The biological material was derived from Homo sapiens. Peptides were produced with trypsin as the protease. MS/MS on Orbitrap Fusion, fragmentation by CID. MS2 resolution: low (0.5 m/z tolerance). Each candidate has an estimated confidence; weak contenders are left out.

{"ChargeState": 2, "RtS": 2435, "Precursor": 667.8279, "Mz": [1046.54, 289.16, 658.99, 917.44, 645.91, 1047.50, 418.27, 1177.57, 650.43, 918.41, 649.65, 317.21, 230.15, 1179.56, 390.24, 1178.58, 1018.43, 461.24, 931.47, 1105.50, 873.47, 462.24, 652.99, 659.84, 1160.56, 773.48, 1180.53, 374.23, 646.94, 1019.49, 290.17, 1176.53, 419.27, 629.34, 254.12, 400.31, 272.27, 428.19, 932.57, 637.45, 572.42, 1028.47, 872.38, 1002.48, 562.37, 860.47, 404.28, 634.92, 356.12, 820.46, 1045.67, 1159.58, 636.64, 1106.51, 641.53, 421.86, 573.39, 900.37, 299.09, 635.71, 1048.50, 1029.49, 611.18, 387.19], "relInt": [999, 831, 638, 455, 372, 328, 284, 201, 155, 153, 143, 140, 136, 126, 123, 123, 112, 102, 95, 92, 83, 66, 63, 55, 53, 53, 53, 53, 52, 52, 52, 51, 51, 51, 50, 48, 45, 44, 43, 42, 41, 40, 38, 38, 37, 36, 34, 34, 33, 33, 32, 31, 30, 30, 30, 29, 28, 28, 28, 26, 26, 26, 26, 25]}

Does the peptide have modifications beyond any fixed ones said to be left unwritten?
Yes, the peptide carries a TMT 6/10/11-plex tag on the N-terminus.

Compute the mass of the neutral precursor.
1333.641 Da [(m/z − 1.00728) × 2].

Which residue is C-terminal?
Residue: arginine (R).

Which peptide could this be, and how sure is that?
[TMT6plex]-STPGSNSADGGR
Probability: 99%

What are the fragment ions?
1046.54 -> b9, 289.16 -> y3, 658.99 -> precursor-H2O^2, 917.44 -> y10, 1047.50 -> b9 13C, 418.27 -> b2, 918.41 -> y10 13C, 317.21 -> b1, 390.24 -> a2, 1018.43 -> y11, 931.47 -> b8, 1160.56 -> b11, 773.48 -> b6, 1019.49 -> y11 13C, 419.27 -> b2 13C, 400.31 -> b2-H2O, 932.57 -> b8 13C, 572.42 -> b4, 1028.47 -> b9-H2O, 562.37 -> y6, 860.47 -> b7, 404.28 -> y4, 820.46 -> y9, 900.37 -> y10-NH3, 387.19 -> y4-NH3